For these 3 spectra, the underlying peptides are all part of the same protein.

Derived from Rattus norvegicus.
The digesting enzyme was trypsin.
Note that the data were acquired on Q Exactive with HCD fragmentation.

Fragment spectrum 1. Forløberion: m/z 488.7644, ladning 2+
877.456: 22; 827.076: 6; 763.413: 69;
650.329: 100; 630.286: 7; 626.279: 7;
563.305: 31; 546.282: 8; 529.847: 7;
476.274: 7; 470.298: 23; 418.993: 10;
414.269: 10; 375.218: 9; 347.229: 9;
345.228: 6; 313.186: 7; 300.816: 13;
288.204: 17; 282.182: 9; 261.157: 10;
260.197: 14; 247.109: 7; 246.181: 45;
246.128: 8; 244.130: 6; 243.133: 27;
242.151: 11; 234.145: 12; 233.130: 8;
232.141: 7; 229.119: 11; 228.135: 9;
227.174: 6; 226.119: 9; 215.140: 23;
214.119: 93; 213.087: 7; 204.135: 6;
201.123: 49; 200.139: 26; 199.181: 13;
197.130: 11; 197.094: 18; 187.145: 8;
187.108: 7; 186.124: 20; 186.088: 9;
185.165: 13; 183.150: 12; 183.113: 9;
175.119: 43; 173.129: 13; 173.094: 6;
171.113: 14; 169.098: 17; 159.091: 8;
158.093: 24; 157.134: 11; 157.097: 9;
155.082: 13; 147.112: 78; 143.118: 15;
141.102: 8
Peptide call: VNISSMLGR 99%
Peak labels: y6 at 650.329 | b2 at 214.119 | y7 at 763.413 | y1 at 175.119 | y1-NH3 at 158.093 | y8 at 877.456 | a2 at 186.124 | b2-NH3 at 197.094 | y2 at 232.141 | y3 at 345.228

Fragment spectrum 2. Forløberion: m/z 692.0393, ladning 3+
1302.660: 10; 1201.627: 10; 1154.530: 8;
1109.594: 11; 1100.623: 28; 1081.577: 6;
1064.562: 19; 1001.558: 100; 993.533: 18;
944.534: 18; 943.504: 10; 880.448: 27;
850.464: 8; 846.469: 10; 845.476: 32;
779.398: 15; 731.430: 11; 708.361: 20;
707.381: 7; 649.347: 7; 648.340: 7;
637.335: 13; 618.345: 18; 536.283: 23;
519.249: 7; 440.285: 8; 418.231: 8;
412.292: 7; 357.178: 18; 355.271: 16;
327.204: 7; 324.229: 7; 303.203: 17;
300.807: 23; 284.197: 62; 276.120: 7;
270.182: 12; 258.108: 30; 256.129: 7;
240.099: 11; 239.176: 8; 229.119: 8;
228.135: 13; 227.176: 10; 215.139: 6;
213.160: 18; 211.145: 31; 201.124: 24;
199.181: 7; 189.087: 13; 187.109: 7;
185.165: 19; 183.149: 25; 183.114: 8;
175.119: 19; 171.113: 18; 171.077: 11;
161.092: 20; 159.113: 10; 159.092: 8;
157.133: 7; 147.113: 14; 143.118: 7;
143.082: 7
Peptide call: TSSVINAVTHALTAATPYTR 99%
Peak labels: b3-H2O at 258.108 | y8 at 880.448 | y4 at 536.283 | a2 at 161.092 | y6 at 708.361 | y1 at 175.119 | y10 at 1064.562 | y9 at 993.533 | b4-H2O at 357.178 | y7 at 779.398 | y5 at 637.335 | b2 at 189.087 | b2-H2O at 171.077 | y12 at 1302.660 | y11 at 1201.627 | y18(2+) at 943.504 | y16(2+) at 850.464 | internal-VIN at 327.204 | y4-NH3 at 519.249 | b13(2+) at 648.340 | b3 at 276.120 | b11 at 1081.577

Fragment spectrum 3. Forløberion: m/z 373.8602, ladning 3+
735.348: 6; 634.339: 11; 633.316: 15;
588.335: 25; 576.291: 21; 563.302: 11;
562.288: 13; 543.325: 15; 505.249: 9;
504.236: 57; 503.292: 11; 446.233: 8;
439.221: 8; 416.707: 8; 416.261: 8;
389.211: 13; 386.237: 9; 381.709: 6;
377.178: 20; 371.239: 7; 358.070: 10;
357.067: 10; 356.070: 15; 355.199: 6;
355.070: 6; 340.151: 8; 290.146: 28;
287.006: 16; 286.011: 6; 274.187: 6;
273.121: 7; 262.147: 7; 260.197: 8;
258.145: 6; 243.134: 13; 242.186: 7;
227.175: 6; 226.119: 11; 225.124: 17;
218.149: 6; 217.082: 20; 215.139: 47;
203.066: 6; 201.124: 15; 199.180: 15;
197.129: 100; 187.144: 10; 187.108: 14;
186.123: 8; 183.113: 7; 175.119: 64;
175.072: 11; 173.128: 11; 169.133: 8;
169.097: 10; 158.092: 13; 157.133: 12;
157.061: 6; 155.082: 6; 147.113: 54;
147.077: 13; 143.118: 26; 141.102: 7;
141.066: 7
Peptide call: ELDSLK[Carbamidomethyl]SDR 90%
Peak labels: y1 at 175.119 | a2 at 215.139 | y2 at 290.146 | y3 at 377.178 | b2-H2O at 225.124 | y1-NH3 at 158.092 | y4 at 562.288 | b2 at 243.134 | internal-SLK[Carbamidomethyl] at 386.237 | y7(2+) at 439.221 | b3-H2O at 340.151 | y2-NH3 at 273.121 | y6(2+) at 381.709

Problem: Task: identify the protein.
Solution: D-beta-hydroxybutyrate dehydrogenase, mitochondrial (Bdh1, P29147).

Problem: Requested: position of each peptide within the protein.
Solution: ELDSLKSDR (98-106), VNISSMLGR (191-199), TSSVINAVTHALTAATPYTR (295-314).

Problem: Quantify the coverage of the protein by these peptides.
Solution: Coverage 11% (38/343 residues).